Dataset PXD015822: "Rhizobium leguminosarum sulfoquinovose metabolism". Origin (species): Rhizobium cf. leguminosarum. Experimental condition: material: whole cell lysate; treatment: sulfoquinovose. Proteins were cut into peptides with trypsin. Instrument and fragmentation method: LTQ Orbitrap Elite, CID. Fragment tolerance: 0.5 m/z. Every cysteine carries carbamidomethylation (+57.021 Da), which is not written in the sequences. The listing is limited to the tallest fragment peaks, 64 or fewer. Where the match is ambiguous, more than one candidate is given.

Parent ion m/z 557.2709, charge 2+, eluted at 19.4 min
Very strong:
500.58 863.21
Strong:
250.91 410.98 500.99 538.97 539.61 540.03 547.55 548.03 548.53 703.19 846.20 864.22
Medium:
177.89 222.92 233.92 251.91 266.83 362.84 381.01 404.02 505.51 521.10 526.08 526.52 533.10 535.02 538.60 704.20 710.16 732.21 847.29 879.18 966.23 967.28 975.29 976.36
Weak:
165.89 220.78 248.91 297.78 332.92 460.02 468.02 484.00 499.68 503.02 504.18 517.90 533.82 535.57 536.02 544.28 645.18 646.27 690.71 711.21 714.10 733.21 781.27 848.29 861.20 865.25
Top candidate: LHCGLEAGEK (prob. 0.99)
PTMs: only the fixed ones
Matched intensity: 59%
Backbone bonds with an ion: 8 of 9
Order taken from the database: G8-E9
Peak labels:
332.92 y3
404.02 y4
533.10 y5
266.83 y5^2
703.19 y7
863.21 y8
500.58 y9^2
250.91 b2
410.98 b3
468.02 b4
710.16 b6
781.27 b7
967.28 b9
846.20 y8-NH3
233.92 b2-NH3
222.92 a2
548.03 precursor-H2O^2
704.20 y7 iso1
711.21 b6 iso1
847.29 y8-NH3 iso1
864.22 y8 iso1